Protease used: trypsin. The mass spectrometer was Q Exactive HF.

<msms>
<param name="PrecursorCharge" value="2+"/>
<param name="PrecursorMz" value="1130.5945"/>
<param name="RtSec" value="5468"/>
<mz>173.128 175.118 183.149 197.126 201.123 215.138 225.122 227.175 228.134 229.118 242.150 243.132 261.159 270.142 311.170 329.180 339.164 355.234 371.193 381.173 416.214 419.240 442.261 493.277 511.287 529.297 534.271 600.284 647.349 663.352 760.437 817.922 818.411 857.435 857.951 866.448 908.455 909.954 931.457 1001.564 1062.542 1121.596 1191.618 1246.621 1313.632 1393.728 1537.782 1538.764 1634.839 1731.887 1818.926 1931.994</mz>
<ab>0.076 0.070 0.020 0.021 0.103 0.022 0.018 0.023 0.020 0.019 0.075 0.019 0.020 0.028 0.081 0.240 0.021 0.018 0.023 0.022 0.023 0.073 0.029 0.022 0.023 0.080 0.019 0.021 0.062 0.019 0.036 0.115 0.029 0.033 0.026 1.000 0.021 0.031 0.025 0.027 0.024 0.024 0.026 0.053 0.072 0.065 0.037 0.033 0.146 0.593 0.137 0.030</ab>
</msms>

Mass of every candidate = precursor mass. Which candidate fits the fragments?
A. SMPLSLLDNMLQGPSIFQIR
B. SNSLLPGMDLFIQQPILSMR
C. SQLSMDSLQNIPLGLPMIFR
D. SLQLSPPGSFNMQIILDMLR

D, peptide SLQLSPPGSFNMQIILDMLR. How many b and y ions match? 2 for A, 1 for B, 5 for C and 18 for D.

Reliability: 0.99
What each peak is:
mz,ion
173.128,a2
175.118,y1
201.123,b2
227.175,internal II
229.118,internal LD
242.150,internal LQ
311.170,b3-H2O
329.180,b3
339.164,internal SPPG
355.234,internal LQL
419.240,y3
442.261,b4
511.287,b5-H2O
529.297,b5
534.271,y4
647.349,y5
760.437,y6
817.922,y14(2+)
857.435,y15-H2O(2+)
866.448,y15(2+)
909.954,y16(2+)
1121.596,precursor-H2O(2+)
1393.728,y11
1537.782,y13
1634.839,y14
1731.887,y15
1818.926,y16
1931.994,y17